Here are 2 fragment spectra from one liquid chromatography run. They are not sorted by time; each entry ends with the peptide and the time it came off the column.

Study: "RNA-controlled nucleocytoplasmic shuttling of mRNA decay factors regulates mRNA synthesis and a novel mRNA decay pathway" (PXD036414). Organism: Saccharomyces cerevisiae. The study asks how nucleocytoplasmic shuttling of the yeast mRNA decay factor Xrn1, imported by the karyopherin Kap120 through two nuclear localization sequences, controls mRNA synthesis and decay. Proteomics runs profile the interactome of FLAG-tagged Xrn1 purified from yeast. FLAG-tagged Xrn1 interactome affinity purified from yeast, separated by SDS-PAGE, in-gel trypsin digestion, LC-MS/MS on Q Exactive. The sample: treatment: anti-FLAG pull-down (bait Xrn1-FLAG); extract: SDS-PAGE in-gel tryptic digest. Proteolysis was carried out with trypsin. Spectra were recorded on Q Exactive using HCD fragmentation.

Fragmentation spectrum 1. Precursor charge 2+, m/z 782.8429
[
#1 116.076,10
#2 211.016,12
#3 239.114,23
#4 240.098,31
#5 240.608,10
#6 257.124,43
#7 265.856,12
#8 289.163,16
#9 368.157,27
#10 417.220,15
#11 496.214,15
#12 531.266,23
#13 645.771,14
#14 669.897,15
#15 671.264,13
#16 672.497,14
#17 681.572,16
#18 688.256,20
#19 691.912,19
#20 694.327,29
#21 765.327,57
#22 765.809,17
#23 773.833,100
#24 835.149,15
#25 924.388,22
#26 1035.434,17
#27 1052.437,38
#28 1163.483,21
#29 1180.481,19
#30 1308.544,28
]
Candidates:
1) QQQQQN(deam)DYNQNR (fairly high, 90%)
Peak annotations: y2 = 289.163, y3 = 417.220, y4 = 531.266, y5 = 694.327, y7 = 924.388, y8 = 1052.437, y9 = 1180.481, y10 = 1308.544, b2 = 257.124, y9-NH3 = 1163.483, y10-H2O++ = 645.771, b2-H2O = 239.114, b2-NH3 = 240.098, b3-NH3 = 368.157, b4-NH3 = 496.214, p-H2O++ = 773.833
Elution time: 45.6 minutes

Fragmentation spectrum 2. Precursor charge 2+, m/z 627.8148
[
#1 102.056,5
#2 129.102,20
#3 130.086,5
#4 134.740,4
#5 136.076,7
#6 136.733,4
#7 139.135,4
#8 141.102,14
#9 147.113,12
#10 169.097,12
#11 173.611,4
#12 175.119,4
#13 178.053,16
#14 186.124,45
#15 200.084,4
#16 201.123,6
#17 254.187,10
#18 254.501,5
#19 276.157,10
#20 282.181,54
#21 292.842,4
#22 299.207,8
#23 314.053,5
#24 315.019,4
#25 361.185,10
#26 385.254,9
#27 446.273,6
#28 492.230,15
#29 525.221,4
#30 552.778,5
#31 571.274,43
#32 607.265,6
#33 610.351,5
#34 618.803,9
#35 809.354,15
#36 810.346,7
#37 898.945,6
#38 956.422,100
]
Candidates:
1) LK(cam)FTTDSEEK (fairly high, 85%)
Peak annotations: y1 = 147.113, y2 = 276.157, y4 = 492.230, y5 = 607.265, y7 = 809.354, y8 = 956.422, y9++ = 571.274, b2 = 299.207, b3 = 446.273, y1-H2O = 129.102, y1-NH3 = 130.086, b2-NH3 = 282.181, p-H2O++ = 618.803, immonium E = 102.056
Elution time: 60.2 minutes